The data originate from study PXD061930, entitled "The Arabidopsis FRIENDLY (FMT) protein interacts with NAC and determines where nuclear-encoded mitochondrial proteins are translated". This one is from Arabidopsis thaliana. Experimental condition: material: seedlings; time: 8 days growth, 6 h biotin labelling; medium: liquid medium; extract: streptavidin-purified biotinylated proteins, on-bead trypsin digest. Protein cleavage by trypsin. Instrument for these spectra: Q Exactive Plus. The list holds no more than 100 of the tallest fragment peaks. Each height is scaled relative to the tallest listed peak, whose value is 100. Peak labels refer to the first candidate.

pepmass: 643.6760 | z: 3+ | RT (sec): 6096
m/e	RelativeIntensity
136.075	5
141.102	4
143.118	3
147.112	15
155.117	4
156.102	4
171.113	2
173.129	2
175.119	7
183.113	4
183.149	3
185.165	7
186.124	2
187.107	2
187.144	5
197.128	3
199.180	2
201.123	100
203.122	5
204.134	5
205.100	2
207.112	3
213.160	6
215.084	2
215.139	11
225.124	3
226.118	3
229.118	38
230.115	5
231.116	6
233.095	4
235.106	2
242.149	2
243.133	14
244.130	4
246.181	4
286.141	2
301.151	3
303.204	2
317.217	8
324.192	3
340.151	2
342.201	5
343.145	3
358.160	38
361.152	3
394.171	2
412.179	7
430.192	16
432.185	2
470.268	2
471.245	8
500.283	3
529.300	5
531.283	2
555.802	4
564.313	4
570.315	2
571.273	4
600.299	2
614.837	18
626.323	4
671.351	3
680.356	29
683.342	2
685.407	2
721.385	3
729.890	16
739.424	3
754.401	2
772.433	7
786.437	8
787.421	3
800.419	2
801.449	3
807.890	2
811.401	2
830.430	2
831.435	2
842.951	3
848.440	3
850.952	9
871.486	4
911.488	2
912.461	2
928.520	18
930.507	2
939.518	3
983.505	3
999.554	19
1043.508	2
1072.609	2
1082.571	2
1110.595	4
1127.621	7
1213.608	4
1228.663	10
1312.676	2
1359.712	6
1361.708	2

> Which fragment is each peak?
147.11: y1 +K, 246.18: y2 +V, 317.22: y3 +A, 529.30: y5 +PN[Deamidated], 685.41: y6 +R, 772.43: y7 +S, 928.52: y9 +GV, 999.55: y10 +A, 500.28: y10++, 1127.62: y11 +Q, 564.31: y11++, 1228.66: y12 +T, 614.84: y12++, 1359.71: y13 +M, 680.36: y13++, 729.89: y14++ +V, 786.44: y15++ +L, 850.95: y16++ +E, 229.12: b2 +DI, 358.16: b3 +E, 471.25: b4 +L, 570.32: b5 +V, 911.49: y9-NH3, 1110.60: y11-NH3, 555.80: y11-NH3++, 671.35: y13-H2O++, 721.39: y14-NH3++, 340.15: b3-H2O, 683.34: b6-H2O, 201.12: a2, 143.12: AV-CO internal, 171.11: AV internal, 185.17: LV-CO internal, 187.11: VS internal, 203.12: VM-CO internal, 205.10: MT-CO internal, 213.16: LV internal, 215.08: MT-H2O internal, 215.14: IE-CO internal, 225.12: IE-H2O internal, 226.12: GVS-H2O internal, 230.12: TQ internal, 231.12: VM internal, 233.10: MT internal, 243.13: IE internal, 244.13: GVS internal, 286.14: N[Deamidated]AV internal, 301.15: TQA internal, 324.19: ELV-H2O internal, 342.20: ELV internal, 343.15: MTQ-H2O internal, 361.15: MTQ internal

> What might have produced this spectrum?
DIELVMTQAGVSRPN[Deamidated]AVK
Certainty: very strong

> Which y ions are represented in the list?
y1, y2, y3, y5, y6, y7, y9, y10, y11, y12, y13, y14, y15 and y16.